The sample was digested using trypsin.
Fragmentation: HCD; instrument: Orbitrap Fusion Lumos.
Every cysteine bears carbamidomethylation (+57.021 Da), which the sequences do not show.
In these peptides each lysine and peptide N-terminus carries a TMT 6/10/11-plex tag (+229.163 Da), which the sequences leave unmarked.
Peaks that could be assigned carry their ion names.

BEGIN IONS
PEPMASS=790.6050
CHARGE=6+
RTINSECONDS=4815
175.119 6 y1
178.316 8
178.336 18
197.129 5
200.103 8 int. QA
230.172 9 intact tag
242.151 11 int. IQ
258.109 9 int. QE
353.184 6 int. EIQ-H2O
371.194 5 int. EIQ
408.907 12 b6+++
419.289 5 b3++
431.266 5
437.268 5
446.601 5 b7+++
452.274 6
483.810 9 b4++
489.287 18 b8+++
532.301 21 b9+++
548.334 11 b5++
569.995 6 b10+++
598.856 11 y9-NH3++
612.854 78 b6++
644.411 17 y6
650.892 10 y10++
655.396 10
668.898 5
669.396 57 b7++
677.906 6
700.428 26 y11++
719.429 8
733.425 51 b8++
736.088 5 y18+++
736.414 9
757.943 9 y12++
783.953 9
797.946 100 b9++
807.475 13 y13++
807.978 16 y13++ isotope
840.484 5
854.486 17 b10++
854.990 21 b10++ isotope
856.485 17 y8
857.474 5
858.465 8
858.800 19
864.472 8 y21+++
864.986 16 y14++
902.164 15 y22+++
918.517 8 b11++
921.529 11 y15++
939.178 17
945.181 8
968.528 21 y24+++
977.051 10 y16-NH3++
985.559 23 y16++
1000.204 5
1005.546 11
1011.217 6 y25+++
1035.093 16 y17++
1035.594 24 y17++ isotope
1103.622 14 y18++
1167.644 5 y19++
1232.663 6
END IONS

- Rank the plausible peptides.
  KLHEEEIQELQAQIQEQHVQIDVDVSKPDLTAALR [0.99]

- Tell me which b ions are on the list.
  b3, b4, b5, b6, b7, b8, b9, b10 and b11.